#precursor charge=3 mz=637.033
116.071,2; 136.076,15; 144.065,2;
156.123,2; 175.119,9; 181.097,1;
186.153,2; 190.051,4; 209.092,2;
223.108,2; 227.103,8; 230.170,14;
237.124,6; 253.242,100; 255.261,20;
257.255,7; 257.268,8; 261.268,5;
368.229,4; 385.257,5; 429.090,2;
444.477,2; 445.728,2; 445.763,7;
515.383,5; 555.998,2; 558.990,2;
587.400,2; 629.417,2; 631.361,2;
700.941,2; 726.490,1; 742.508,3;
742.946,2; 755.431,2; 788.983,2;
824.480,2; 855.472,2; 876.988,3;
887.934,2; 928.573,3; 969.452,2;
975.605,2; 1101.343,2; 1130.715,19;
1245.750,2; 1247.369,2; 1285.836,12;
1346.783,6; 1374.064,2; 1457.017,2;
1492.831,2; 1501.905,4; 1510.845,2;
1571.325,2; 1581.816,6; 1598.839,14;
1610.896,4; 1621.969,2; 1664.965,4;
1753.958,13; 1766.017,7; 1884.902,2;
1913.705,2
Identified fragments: y_1 (175.119), y_3 (385.257), y_4 (742.508), y_6 (928.573), y_7 (1285.836), y_8(2+) (700.941), y_9 (1501.905), y_10 (1664.965), y_11 (1766.017), b_1 (144.065), y_3-NH3 (368.229), y_9-NH3(2+) (742.946), y_10-NH3(2+) (824.480), b_2-H2O (227.103), a_1 (116.071), precursor-NH3(3+) (631.361), imm Y (136.076), intact tag (230.170)
ID: [Acetyl]-TTYTDK[TMT6plex]GEK[TMT6plex]PLR 0.99
Modifications: acetylation on the N-terminus, a TMT 6/10/11-plex tag on K6 and a TMT 6/10/11-plex tag on K9
Intensity explained: 26%
Bonds covered: 9 of 11
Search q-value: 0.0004
Taxon: Cyprinodon variegatus

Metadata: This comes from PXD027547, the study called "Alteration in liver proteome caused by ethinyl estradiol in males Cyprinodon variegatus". Species sampled: Cyprinodon variegatus. Recorded for this sample: run type: fraction series; material: liver; sex: male; TMT mix: 5 ethinyl estradiol 100 ng/L pools and 5 solvent control (DMSO) pools; time: 7 days exposure. Digestion: trypsin. Data were collected on LTQ Orbitrap Elite.